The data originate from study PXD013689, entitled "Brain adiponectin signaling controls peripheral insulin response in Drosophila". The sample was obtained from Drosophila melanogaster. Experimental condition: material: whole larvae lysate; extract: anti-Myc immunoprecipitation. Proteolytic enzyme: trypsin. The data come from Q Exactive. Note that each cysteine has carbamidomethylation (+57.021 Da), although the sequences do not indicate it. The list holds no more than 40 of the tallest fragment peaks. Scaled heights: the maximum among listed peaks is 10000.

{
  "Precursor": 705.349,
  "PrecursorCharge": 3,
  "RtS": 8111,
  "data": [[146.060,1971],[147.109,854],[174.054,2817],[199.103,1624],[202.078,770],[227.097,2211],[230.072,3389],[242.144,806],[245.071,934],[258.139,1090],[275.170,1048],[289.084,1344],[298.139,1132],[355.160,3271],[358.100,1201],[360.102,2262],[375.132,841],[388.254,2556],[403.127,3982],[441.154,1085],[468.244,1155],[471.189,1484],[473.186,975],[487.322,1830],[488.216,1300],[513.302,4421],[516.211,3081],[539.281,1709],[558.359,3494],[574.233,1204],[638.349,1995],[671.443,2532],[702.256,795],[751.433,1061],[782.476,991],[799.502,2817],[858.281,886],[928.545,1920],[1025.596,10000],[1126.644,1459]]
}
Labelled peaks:
275.170  y2
289.084  b2
355.160  int PEQ
360.102  int DED
375.132  a3
388.254  y3
403.127  b3
468.244  int PEQI
473.186  int IDED
487.322  y4
488.216  a4
513.302  y9++
516.211  b4
539.281  int PEQIA
558.359  y5
638.349  int PEQIAV
671.443  y6
782.476  y7-NH3
799.502  y7
858.281  b7-NH3
928.545  y8
1025.596  y9
1126.644  y10
Sequence: (ac)-MDNIDEDLTPEQIAVLQK
Confidence: high
Mods: acetylation on the N-terminus | Formula: C90H148N22O34S | Cleavages seen: 12 of 17 | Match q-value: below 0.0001 | Species: Drosophila melanogaster